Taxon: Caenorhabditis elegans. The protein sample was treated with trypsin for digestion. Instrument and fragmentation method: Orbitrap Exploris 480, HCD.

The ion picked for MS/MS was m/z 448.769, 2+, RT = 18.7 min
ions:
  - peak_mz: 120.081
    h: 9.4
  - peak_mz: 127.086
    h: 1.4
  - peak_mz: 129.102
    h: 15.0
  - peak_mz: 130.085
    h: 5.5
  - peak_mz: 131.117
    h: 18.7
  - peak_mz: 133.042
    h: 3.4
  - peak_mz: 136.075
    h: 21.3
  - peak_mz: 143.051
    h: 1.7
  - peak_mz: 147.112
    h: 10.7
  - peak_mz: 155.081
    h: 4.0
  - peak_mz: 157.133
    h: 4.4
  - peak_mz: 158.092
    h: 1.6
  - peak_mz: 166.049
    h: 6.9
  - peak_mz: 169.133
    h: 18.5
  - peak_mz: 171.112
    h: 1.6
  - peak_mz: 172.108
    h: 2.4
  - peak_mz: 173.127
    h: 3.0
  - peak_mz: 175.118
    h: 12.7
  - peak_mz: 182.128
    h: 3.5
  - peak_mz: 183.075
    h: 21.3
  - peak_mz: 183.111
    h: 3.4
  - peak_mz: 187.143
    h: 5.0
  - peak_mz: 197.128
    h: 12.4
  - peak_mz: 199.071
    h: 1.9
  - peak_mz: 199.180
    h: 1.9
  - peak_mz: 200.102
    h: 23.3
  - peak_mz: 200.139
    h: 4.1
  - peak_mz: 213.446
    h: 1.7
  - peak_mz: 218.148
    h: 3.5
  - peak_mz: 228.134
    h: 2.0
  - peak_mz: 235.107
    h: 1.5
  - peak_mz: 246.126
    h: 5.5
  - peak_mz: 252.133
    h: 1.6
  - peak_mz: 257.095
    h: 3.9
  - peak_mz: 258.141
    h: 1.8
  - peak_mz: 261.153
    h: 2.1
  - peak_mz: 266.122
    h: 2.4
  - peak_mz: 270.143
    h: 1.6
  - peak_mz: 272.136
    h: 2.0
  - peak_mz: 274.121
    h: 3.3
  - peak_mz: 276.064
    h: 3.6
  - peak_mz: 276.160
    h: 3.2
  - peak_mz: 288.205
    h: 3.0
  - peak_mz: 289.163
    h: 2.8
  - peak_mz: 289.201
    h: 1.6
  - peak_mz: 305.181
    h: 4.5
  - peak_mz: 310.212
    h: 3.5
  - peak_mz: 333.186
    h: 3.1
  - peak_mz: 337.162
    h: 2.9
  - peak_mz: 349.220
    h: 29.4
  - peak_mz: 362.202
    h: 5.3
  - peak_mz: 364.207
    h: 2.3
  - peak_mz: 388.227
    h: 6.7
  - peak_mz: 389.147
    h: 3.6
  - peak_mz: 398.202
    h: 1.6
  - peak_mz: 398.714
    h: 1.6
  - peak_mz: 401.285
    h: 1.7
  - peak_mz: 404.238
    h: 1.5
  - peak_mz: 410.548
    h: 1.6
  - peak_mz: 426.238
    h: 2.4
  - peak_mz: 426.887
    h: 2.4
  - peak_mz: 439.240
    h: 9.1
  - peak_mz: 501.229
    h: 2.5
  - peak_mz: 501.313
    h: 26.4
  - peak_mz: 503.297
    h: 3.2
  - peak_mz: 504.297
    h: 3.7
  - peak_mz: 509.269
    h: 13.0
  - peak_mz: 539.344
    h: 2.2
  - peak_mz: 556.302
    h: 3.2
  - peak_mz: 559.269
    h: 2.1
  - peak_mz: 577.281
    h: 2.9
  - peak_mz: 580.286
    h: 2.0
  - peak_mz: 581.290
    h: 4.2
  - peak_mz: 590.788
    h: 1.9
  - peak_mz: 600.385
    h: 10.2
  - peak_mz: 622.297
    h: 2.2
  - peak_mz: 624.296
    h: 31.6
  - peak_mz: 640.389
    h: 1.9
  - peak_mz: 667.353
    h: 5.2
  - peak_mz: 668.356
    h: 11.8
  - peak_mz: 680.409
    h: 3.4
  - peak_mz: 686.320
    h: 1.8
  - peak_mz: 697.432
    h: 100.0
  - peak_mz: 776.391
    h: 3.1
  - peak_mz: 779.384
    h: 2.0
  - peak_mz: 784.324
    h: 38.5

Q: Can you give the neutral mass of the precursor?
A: 895.523 Da, the result of (m/z minus 1.00728) times 2.

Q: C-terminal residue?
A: Arginine (R).

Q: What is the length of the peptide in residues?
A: 8 amino acid residues.

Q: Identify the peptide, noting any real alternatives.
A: AQPVLVNR [near certain]

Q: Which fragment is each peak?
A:
175.12,y1
289.16,y2
388.23,y3
501.31,y4
600.39,y5
697.43,y6
349.22,y6^2+
200.10,b2
158.09,y1-NH3
272.14,y2-NH3
680.41,y6-NH3
183.08,b2-NH3
172.11,a2
310.21,int(PVL)

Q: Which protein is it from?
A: Mitochondrial Ribosomal Protein, Large (mrpl-39, Q4W5T0), residues 66 to 73.

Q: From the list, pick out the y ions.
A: y1, y2, y3, y4, y5 and y6.

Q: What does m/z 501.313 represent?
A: Assignment for m/z 501.313: y4, i.e. the last 4 residues (LVNR), charge 1+.

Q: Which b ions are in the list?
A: b2.